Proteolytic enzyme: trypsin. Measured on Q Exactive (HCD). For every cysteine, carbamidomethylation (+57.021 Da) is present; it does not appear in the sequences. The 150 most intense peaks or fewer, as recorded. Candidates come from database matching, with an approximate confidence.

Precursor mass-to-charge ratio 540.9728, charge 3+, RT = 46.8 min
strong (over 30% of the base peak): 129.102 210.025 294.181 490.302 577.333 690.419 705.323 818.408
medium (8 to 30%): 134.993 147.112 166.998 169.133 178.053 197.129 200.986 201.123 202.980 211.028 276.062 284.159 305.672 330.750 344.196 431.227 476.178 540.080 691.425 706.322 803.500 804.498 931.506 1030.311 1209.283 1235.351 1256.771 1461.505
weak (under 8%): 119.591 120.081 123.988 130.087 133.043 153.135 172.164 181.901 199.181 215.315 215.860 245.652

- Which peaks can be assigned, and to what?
  120.081 is imm F; 129.102 is y1-H2O; 130.087 is y1-NH3; 133.043 is imm C(cam); 147.112 is y1; 197.129 is y3^2+; 201.123 is int(SI); 245.652 is y4^2+; 276.062 is int(CD); 284.159 is int(SPV); 294.181 is y2; 344.196 is int(PVF); 431.227 is int(SPVF); 476.178 is int(SICD); 490.302 is y4; 577.333 is y5; 690.419 is y6; 691.425 is y6 iso1; 705.323 is b6; 706.322 is b6 iso1; 803.500 is y7; 804.498 is y7 iso1; 818.408 is b7

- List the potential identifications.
  1. KTSICDIILSPVFK, probability 99%

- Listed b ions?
  b6 and b7.

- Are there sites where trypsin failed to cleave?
  1; cleavage was missed after K1.

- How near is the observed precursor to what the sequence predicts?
  Calc. m/z 540.9725, error +0.6 ppm.

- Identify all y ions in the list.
  y1, y2, y3, y4, y5, y6 and y7.